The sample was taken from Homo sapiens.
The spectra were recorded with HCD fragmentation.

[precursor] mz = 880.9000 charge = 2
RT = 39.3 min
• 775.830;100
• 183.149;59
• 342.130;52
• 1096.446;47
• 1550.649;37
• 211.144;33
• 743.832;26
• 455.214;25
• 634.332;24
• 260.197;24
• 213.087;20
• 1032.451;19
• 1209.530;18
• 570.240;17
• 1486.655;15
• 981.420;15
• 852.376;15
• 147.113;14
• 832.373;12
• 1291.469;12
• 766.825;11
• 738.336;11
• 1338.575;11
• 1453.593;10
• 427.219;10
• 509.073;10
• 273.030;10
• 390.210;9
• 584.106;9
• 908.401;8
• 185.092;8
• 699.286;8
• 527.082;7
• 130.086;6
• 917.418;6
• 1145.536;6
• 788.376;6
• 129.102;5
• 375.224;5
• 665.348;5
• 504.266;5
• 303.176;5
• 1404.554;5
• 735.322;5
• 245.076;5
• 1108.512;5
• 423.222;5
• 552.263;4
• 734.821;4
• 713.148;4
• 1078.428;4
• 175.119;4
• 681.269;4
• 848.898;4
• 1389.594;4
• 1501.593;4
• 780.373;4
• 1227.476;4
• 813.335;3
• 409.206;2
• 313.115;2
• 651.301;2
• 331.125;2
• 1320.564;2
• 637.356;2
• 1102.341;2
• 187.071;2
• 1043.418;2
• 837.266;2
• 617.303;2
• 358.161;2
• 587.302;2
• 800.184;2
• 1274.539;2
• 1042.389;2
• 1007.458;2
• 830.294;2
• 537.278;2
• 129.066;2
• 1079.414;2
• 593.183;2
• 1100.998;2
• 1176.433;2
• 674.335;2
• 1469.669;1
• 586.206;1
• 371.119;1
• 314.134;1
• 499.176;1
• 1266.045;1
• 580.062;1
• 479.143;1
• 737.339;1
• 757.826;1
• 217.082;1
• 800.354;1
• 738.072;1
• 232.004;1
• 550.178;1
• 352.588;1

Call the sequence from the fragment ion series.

With a charge of 2+, the precursor at m/z 880.9000 amounts to 1759.785 Da as a neutral molecule.

The y series goes from the C-terminus, and its starting value is water plus a proton (19.018):
y1 147.113: +128.095 = K
y2 260.197: +113.084 = L/I
y3 375.224: +115.027 = D
y4 504.266: +129.042 = E
y5 651.301: +147.035 = M(+15.99)
y6 738.336: +87.035 = S
y7 852.376: +114.040 = N
y8 981.420: +129.044 = E
y9 1096.446: +115.026 = D
y10 1209.530: +113.084 = L/I
y11 1338.575: +129.045 = E
y12 1453.593: +115.018 = D
y13 1550.649: +97.056 = P
Subtract the last y ion from the whole peptide (MH+): 210.14 = a gap, perhaps L/I + P

b series, N-terminal end first, starting from the mass of a proton (1.007):
b2 211.144: +210.137 = a gap, perhaps L/I + P
b4 423.222: +212.078 = a gap, perhaps D + P
b5 552.263: +129.041 = E
b6 665.348: +113.085 = L/I
b7 780.373: +115.025 = D
b 1501.593: +721.220 = unidentified residues
Difference between MH+ less water and the last b ion: 241.19 = a gap, perhaps K + L/I

Partial sequence: (210.137 Da)PDELDENSM[Oxidation]EDLK. L stands for leucine or isoleucine, which have the same mass.

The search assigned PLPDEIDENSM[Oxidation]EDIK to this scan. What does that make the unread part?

210.137 = PL (calculated 210.137)
Calculated mass 1759.782 Da; observed 1759.785 Da.

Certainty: 0.99
Annotation: 775.830 (y13++), 183.149 (a2), 342.130 (int PDE), 1096.446 (y9), 1550.649 (y13), 211.144 (b2), 743.832 (y13-CH4SO++), 455.214 (int LPDE), 260.197 (y2), 213.087 (int PD), 1032.451 (y9-CH4SO), 1209.530 (y10), 570.240 (int PDEID), 1486.655 (y13-CH4SO), 981.420 (y8), 852.376 (y7), 147.113 (y1), 832.373 (y14++), 766.825 (y13-H2O++), 738.336 (y6), 1338.575 (y11), 1453.593 (y12), 185.092 (int PD-CO), 699.286 (int PDEIDE), 130.086 (y1-NH3), 917.418 (y8-CH4SO), 1145.536 (y10-CH4SO), 788.376 (y7-CH4SO), 129.102 (y1-H2O), 375.224 (y3), 665.348 (b6), 504.266 (y4), 245.076 (int DE), 423.222 (b4), 552.263 (b5), 1078.428 (y9-H2O), 848.898 (parent-CH4SO++), 1389.594 (y12-CH4SO), 1501.593 (b13), 780.373 (b7), 313.115 (int ENS-H2O), 651.301 (y5), 331.125 (int ENS), 1320.564 (y11-H2O), 637.356 (a6), 358.161 (int DEI), 587.302 (y5-CH4SO), 1079.414 (y9-NH3), 674.335 (y6-CH4SO), 479.143 (int SM[Oxidation]ED), 217.082 (int DE-CO)